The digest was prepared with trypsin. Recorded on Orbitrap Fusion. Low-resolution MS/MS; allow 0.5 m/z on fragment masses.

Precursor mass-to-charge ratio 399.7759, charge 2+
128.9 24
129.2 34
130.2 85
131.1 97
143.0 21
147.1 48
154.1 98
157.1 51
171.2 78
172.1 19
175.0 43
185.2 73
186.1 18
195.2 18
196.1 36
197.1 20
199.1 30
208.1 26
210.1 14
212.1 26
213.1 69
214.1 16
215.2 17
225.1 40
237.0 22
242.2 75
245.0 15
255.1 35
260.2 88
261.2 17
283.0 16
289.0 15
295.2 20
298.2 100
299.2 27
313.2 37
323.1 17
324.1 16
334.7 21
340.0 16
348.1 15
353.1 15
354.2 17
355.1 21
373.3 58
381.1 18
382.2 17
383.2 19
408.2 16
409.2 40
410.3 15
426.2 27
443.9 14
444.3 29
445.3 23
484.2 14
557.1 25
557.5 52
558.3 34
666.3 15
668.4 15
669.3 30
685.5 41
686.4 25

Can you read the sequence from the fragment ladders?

Precursor at m/z 399.7759 and 2+, hence neutral mass 797.537 Da.

y ladder as read from the C-terminus, with water plus a proton (19.018) as the base:
y1 147.1: +128.1 = K/Q
y2 260.2: +113.1 = L/I
y3 373.3: +113.1 = L/I
y4 444.3: +71.0 = A
y5 557.5: +113.2 = L/I
y6 685.5: +128.0 = K/Q
Remaining mass between the last y ion and MH+: 113.0 = L/I

Here is the b series, read from the N-terminus and starting from a proton (1.007):
b2 242.2: +241.2 = tentatively K/Q + L/I, order unknown
b3 355.1: +112.9 = L/I

It matches LQLALLK, which is 797.537 Da by calculation. The mass differences alone cannot distinguish L from I or K from Q.

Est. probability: 99%
Explained peaks:
- y1, 147.1
- b2-17, 225.1
- b2, 242.2
- y2, 260.2
- b3, 355.1
- y3, 373.3
- b4-18, 408.2
- y4, 444.3
- y5, 557.5
- y6-17, 668.4
- y6, 685.5